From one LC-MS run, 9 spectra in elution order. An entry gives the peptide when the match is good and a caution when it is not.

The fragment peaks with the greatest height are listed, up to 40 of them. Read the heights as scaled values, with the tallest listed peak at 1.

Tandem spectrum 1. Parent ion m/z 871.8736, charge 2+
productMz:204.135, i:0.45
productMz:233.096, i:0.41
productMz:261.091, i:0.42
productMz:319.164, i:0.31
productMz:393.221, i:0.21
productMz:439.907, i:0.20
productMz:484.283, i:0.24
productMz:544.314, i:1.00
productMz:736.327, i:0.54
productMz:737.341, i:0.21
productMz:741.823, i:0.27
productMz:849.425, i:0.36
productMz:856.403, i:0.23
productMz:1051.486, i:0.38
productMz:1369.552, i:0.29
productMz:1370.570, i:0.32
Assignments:
ion	m/z
y(2) +GK	204.135
y(3) +D	319.164
y(7)	736.327
y(8) +I	849.425
y(10) +N[+0.9840]S	1051.486
y(13) +GTC[+57.0215]	1369.552
y(14)^2 +L	741.823
b(2) +EM	261.091
a(2)	233.096
Rank 1: EMLGTC[+57.0215]N[+0.9840]SIGC[+57.0215]TVDGK, 0.85
PTMs: carbamidomethylation on C6, deamidation on N7 and carbamidomethylation on C11
Explained intensity: 59%
Cleavages seen: 7 of 15

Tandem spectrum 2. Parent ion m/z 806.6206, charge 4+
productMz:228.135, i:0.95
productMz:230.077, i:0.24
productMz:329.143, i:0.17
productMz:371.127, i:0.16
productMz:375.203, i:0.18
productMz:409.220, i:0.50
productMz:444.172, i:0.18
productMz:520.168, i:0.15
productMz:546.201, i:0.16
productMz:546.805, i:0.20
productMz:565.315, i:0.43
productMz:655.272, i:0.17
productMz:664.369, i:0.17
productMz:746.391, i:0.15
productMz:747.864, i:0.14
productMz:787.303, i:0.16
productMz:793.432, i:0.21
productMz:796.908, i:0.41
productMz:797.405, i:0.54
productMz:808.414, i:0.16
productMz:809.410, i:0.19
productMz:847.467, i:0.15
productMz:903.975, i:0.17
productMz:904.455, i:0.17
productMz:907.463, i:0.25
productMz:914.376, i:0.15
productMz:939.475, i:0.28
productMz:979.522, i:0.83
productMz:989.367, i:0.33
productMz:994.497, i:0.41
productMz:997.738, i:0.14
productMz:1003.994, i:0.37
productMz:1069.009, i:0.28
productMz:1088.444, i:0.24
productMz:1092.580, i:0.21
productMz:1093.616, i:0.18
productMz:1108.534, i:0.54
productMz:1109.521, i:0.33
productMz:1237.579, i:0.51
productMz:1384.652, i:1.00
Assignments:
ion	m/z
y(13)^2	746.391
y(14)^2 +T	796.908
y(17)^2 +ADV	939.475
y(18)^2 +E	1003.994
b(2) +NN[+0.9840]	230.077
b(3) +V	329.143
b(4) +D	444.172
b(7) +DLD	787.303
b(9) +SD	989.367
b(10) +V	1088.444
y(10)-NH3^2	565.315
y(20)-NH3^2	1109.521
y(14)^2+i	797.405
Rank 1: NN[+0.9840]VDDLDSDVEEADVTEESAVETKKDEVK, 0.50; alternatively N[+0.9840]NVDDLDSDVEEADVTEESAVETKKDEVK, 0.40

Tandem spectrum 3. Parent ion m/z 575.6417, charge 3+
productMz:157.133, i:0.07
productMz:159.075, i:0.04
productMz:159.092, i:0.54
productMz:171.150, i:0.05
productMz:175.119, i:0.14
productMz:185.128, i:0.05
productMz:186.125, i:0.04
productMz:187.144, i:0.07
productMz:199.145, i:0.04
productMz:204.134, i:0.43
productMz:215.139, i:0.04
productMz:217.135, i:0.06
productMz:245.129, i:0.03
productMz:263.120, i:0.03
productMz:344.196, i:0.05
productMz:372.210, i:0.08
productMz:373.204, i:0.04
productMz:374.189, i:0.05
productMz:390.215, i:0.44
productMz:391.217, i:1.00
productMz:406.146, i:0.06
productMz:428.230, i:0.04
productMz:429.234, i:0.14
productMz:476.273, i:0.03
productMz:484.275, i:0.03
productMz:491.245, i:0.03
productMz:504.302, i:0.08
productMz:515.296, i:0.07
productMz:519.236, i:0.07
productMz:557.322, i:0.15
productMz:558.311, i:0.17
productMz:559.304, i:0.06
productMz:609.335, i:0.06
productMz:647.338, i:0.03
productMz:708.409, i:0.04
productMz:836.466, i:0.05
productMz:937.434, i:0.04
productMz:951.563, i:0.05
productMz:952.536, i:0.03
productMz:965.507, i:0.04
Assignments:
ion	m/z
y(1) +R	175.119
y(5)	609.335
y(6) +V	708.409
y(7) +Q	836.466
y(8) +E	965.507
b(4)	406.146
b(5) +L	519.236
b(6) +K	647.338
Rank 1: HNGN[-17.0265]LKLEQVYSIAR, 0.20; alternatively HN[-17.0265]GNLKLEQVYSIAR, 0.20

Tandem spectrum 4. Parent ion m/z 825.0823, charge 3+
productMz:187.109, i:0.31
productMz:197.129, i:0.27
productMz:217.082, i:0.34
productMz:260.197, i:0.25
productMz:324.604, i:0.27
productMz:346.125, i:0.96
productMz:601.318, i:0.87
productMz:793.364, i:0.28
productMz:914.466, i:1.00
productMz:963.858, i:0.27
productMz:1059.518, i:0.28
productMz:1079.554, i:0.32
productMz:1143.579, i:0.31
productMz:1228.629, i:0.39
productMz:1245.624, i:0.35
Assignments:
ion	m/z
y(5)	601.318
y(9)	1059.518
y(11) +SV	1245.624
y(16)^2	914.466
y(20)^2	1143.579
b(2) +SV	187.109
int. PV	197.129
int. SE	217.082
int. SEE	346.125
Rank 1: SVSEEIPVEEKSVSEEIPVEEK with an M+1 precursor, 0.60

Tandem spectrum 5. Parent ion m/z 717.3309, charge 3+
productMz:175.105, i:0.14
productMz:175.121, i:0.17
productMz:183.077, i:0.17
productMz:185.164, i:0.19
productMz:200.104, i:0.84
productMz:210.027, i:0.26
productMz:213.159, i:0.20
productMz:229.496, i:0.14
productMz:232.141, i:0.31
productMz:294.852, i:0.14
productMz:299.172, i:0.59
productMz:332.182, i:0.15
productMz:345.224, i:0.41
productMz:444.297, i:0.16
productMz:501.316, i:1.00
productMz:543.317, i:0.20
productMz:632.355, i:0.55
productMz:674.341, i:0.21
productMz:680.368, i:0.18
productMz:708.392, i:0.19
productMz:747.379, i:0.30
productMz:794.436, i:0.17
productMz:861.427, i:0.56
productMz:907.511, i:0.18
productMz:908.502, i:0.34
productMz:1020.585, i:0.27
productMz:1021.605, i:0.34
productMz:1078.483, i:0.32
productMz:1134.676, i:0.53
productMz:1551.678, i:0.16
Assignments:
ion	m/z
y(1) +R	175.121
y(2) +G	232.141
y(3) +L	345.224
y(4) +V	444.297
y(5) +G	501.316
y(6) +M	632.355
y(7) +D	747.379
y(8) +N	861.427
y(10) +GC[+57.0215]	1078.483
b(6)	674.341
a(2)	175.105
int. VL-CO	185.164
int. VL	213.159
Rank 1: TTDDKLYSFGC[+57.0215]NDMGVLGR with an M+1 precursor, 0.99
PTMs: carbamidomethylation on C11
Explained intensity: 48%
Cleavages seen: 10 of 18

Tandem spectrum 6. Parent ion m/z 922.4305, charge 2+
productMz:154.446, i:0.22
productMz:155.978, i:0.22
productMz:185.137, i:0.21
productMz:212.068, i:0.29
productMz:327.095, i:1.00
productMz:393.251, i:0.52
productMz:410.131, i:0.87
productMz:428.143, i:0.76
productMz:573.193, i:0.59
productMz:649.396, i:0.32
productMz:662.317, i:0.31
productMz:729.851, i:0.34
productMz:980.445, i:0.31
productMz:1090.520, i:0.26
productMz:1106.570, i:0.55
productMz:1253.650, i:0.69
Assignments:
ion	m/z
y(3) +FVK	393.251
y(5) +KQ	649.396
y(9)	1106.570
y(10) +F	1253.650
b(2) +N[-17.0265]N	212.068
b(3) +D	327.095
b(4) +T	428.143
b(4)-H2O	410.131
b(5)-H2O	573.193
Rank 1: N[-17.0265]NDTYFNDDIKQFVK, 0.35; alternatively NN[-17.0265]DTYFNDDIKQFVK, 0.35

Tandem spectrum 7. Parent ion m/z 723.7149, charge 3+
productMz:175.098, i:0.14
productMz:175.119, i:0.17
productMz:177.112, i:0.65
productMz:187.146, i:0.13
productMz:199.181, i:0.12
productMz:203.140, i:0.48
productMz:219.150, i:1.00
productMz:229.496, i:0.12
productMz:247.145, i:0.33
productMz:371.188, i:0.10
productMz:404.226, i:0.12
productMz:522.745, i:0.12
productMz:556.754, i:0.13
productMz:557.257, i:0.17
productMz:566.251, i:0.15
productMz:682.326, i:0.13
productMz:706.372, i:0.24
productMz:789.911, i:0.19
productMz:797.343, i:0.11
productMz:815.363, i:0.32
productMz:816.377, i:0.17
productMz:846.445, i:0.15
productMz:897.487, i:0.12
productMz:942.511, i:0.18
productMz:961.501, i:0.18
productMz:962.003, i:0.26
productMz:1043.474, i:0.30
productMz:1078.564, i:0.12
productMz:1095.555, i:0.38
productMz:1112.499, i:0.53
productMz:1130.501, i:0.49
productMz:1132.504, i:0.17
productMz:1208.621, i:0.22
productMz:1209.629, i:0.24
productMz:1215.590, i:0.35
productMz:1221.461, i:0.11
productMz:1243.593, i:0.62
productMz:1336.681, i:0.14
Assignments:
ion	m/z
y(1) +R	175.119
y(3) +TQ	404.226
y(6) +DYD	797.343
y(9) +GLK	1095.555
y(10) +I	1208.621
y(11) +Q	1336.681
y(13)^2 +EL	789.911
y(14)^2 +I	846.445
y(16)^2 +ET	961.501
b(2) +FV	247.145
a(2)	219.150
y(16)^2+i	962.003
y(10)+i	1209.629
Rank 1: FVETIELQIGLKDYDTQR with an M+1 precursor, 0.99
PTMs: none
Explained intensity: 36%
Cleavages seen: 9 of 17

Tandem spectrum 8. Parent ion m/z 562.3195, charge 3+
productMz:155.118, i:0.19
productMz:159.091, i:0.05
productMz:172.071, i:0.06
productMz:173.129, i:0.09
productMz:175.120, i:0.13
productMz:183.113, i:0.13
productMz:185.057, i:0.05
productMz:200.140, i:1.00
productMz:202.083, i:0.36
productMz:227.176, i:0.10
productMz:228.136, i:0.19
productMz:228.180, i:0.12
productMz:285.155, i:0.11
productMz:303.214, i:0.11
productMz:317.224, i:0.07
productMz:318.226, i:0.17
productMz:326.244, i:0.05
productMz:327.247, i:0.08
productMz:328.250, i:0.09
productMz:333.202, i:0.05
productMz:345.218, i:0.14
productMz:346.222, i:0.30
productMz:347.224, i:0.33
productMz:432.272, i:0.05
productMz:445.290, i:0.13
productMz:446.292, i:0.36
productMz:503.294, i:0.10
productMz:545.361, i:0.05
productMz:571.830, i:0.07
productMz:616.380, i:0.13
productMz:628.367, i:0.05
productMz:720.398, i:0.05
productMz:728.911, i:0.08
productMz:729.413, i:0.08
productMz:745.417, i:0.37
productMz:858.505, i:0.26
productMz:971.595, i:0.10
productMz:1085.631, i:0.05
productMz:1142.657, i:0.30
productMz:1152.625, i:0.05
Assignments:
ion	m/z
y(1) +R	175.120
y(2) +K	303.214
y(4) +AE	503.294
y(5) +I	616.380
y(6) +E	745.417
y(7) +I	858.505
y(8) +L	971.595
y(9) +N	1085.631
y(10) +G	1142.657
y(10)^2	571.830
y(11)^2 +I	628.367
y(13)^2 +SN	728.911
b(2) +NI	228.136
y(13)-NH3^2	720.398
a(2)	200.140
int. GN	172.071
int. SN	202.083
int. LI	227.176
int. NIG	285.155
y(13)^2+i	729.413
Rank 1: NISNIGNLIEIAEKR with an M+1 precursor, 0.99
PTMs: none
Explained intensity: 59%
Cleavages seen: 11 of 14

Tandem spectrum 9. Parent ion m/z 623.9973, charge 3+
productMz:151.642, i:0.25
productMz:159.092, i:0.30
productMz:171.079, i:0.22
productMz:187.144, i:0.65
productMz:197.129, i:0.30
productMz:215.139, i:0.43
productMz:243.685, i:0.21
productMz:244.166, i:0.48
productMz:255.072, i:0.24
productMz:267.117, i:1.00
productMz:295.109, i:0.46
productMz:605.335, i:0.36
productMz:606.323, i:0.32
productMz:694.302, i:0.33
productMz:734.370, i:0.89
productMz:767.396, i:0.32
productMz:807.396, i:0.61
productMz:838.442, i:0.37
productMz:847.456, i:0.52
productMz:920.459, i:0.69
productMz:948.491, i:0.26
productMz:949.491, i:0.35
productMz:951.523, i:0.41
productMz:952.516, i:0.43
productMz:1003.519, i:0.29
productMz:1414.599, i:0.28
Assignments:
ion	m/z
y(2) +PK	244.166
y(5) +VDF	605.335
y(6) +E	734.370
y(7) +L	847.456
y(8) +T	948.491
b(6)	694.302
b(7) +L	807.396
b(8) +I	920.459
b(9)-H2O	1003.519
int. IT-CO	187.144
int. IT-H2O	197.129
int. IT	215.139
y(8)+i	949.491
Rank 1: YSDKEALITLEVDFPK with an M+2 precursor, 0.90
PTMs: none
Explained intensity: 56%
Cleavages seen: 7 of 15

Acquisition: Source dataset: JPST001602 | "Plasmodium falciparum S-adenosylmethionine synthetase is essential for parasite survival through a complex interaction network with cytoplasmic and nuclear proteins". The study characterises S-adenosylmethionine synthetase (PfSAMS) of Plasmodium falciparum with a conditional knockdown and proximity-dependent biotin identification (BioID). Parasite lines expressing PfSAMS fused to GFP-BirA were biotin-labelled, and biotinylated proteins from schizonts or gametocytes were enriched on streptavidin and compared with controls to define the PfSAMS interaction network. Biotin labelling (50 µM); streptavidin bead enrichment; SP3 tryptic digestion; nanoLC on HSS-T3 C18 with a 40-min gradient; Orbitrap Exploris 480 positive-mode DDA Top10; label-free quantification in MaxQuant; three technical replicates. Recorded for this sample: organism: Plasmodium falciparum; strain: NF54; extract: streptavidin pull-down of biotinylated proteins; method: nanoLC-MS/MS Orbitrap Exploris 480 DDA positive mode. Proteins were proteolysed with trypsin. Acquired with HCD fragmentation.